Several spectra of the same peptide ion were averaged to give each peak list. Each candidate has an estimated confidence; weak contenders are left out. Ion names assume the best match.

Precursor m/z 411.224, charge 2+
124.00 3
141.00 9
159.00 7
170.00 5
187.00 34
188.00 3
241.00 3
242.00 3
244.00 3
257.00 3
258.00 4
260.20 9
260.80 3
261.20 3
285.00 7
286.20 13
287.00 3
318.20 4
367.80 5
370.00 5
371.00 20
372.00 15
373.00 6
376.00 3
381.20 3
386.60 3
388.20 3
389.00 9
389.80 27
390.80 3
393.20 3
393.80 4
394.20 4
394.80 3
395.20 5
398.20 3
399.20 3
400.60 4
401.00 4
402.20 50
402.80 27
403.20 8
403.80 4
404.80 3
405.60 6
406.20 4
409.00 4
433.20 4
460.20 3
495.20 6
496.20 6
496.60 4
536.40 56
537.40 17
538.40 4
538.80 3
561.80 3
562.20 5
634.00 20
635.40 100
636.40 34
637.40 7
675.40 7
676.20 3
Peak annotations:
| m/z | ion |
|---|---|
| 260.20 | y2+ +LK |
| 536.40 | y4+ +FE |
| 635.40 | y5+ +V |
| 187.00 | b2+ +GE |
| 286.20 | b3+ +V |
| 433.20 | b4+ +F |
| 562.20 | b5+ +E |
| 675.40 | b6+ +L |
| 159.00 | a2+ |
| 402.20 | precursor-H2O++ |
| 537.40 | y4+ isotope |
| 636.40 | y5+ isotope |
Call: GEVFELK
Match confidence: confident
Modified residues: none
Monoisotopic mass: 820.4331 Da
Intensity explained: 52%
Bond coverage: 5 of 6
Order not shown by the fragments: G1-E2

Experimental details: Source species: Danio rerio. For these spectra the fragmentation method was CID. The fragment scans are low resolution (about ±0.5 m/z).